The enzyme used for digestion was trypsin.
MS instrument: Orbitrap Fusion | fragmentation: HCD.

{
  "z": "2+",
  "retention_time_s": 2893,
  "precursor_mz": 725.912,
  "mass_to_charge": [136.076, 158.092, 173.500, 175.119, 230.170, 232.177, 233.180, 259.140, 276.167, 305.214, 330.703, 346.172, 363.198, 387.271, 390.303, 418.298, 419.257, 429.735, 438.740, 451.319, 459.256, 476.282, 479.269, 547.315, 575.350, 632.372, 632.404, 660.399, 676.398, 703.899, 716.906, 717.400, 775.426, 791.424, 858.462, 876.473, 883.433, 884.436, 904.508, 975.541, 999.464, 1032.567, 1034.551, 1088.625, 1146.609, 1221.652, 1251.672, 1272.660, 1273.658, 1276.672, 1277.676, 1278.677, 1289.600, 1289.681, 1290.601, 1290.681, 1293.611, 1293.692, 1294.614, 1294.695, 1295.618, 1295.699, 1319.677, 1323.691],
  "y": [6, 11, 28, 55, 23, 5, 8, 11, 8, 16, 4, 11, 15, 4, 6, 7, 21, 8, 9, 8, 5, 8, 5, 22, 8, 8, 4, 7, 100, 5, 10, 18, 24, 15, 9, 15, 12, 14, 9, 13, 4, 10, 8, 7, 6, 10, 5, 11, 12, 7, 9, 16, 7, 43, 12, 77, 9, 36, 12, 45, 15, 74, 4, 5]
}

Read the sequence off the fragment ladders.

A neutral mass of 1449.809 Da follows from the precursor at m/z 725.912 with charge 2+.

The y series is read from the C-terminus and starts from water plus a proton (19.018):
y1 175.119: +156.101 = R
y2 276.167: +101.048 = T
y3 363.198: +87.031 = S
y4 476.282: +113.084 = L/I
y5 575.350: +99.068 = V
y6 676.398: +101.048 = T
y7 791.424: +115.026 = D
y8 904.508: +113.084 = L/I
y9 1032.567: +128.059 = Q
Interval from the last y ion to the full peptide (MH+): 418.25 = N with the terminal +304.21

The b series is read from the N-terminus and starts from a proton (1.007):
b1 419.257: +418.250 = N with the terminal +304.21
b2 547.315: +128.058 = Q
b3 660.399: +113.084 = L/I
b4 775.426: +115.027 = D
b5 876.473: +101.047 = T
b6 975.541: +99.068 = V
b7 1088.625: +113.084 = L/I
Last b ion to whole peptide (MH+, less water): 344.18 = a stretch that the mass alone does not identify

The spectrum matches (tmtpro)-NQIDTVLSTR, whose calculated mass is 1449.811 Da. Note that the steps do not separate L from I.

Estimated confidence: secure, 99%
Peak assignments:
175.119,y1
276.167,y2
363.198,y3
476.282,y4
575.350,y5
676.398,y6
791.424,y7
904.508,y8
1032.567,y9
419.257,b1
547.315,b2
660.399,b3
775.426,b4
876.473,b5
975.541,b6
1088.625,b7
158.092,y1-NH3
259.140,y2-NH3
346.172,y3-NH3
459.256,y4-NH3
858.462,b5-H2O
632.404,a3
716.906,precursor-H2O++
717.400,precursor-NH3++
305.214,intact tag